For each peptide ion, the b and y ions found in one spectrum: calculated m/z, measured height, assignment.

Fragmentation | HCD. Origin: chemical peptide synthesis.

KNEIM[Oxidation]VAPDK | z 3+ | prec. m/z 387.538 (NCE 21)
[
m/z 147.113, intensità 9 = y1
m/z 180.100, intensità 2 = y3(2+)
m/z 215.618, intensità 3 = y4(2+)
m/z 243.140, intensità 3 = b4(2+)
m/z 243.145, intensità 3 = b2
m/z 262.140, intensità 9 = y2
m/z 265.153, intensità 1 = y5(2+)
m/z 316.657, intensità 52 = b5(2+)
m/z 338.670, intensità 9 = y6(2+)
m/z 359.193, intensità 100 = y3
m/z 372.188, intensità 8 = b3
m/z 395.212, intensità 2 = y7(2+)
m/z 401.710, intensità 2 = b7(2+)
m/z 430.230, intensità 39 = y4
m/z 450.236, intensità 2 = b8(2+)
m/z 459.734, intensità 1 = y8(2+)
m/z 485.272, intensità 55 = b4
m/z 529.298, intensità 49 = y5
m/z 632.307, intensità 38 = b5
m/z 676.333, intensità 7 = y6
m/z 731.376, intensità 31 = b6
m/z 802.413, intensità 1 = b7
]

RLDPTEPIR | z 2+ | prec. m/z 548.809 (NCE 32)
[
m/z 175.119, intensità 23 = y1
m/z 270.192, intensità 3 = b2
m/z 288.203, intensità 1 = y2
m/z 292.164, intensità 1 = b5(2+)
m/z 356.703, intensità 1 = y6(2+)
m/z 385.219, intensità 100 = b3
m/z 405.211, intensità 1 = b7(2+)
m/z 414.217, intensità 1 = y7(2+)
m/z 461.753, intensità 1 = b8(2+)
m/z 482.272, intensità 1 = b4
m/z 514.298, intensità 1 = y4
m/z 583.320, intensità 2 = b5
m/z 615.346, intensità 1 = y5
m/z 712.399, intensità 92 = y6
m/z 809.415, intensità 1 = b7
m/z 827.426, intensità 3 = y7
m/z 922.499, intensità 5 = b8
m/z 940.510, intensità 3 = y8
]

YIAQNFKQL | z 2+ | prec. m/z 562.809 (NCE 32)
[
m/z 132.102, intensità 27 = y1
m/z 260.160, intensità 16 = y2
m/z 277.155, intensità 67 = b2
m/z 348.192, intensità 15 = b3
m/z 388.255, intensità 39 = y3
m/z 535.324, intensità 17 = y4
m/z 649.367, intensità 20 = y5
m/z 777.425, intensità 14 = y6
m/z 848.462, intensità 100 = y7
m/z 961.547, intensità 13 = y8
]